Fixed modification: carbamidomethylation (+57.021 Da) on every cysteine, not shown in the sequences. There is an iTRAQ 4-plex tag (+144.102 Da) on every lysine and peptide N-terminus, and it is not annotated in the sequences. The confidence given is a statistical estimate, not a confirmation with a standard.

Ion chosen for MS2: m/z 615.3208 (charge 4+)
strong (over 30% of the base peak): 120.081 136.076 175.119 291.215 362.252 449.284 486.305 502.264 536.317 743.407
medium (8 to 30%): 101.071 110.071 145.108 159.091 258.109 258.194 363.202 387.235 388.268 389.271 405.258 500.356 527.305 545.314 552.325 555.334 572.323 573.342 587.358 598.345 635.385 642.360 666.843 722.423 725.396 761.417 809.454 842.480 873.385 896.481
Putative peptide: ELVSSTVSGAQEMVSSSVSSAK (99%)
PTMs: only the fixed ones; Calculated mass: 2457.2512 Da; Share of listed intensity explained: 51%; Order not shown by the fragments: E1-L2, S5-T6, V7-V14
Peak annotations: 291.215: y1; 362.252: y2; 449.284: y3; 536.317: y4; 635.385: y5; 722.423: y6; 809.454: y7; 896.481: y8; 387.235: b2; 486.305: b3; 573.342: b4; 761.417: b6; 642.360: b5-H2O; 743.407: b6-H2O; 842.480: b7-H2O; 258.109: int. QE; 101.071: imm. Q; 145.108: tag ion

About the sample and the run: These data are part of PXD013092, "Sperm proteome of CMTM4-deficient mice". Organism: Mus musculus. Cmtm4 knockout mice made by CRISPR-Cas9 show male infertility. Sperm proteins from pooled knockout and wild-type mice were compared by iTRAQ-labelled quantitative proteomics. Recorded for this sample: material: sperm; itraq mix: Cmtm4 knockout and wild type. enzyme=trypsin. The instrument used was Q Exactive.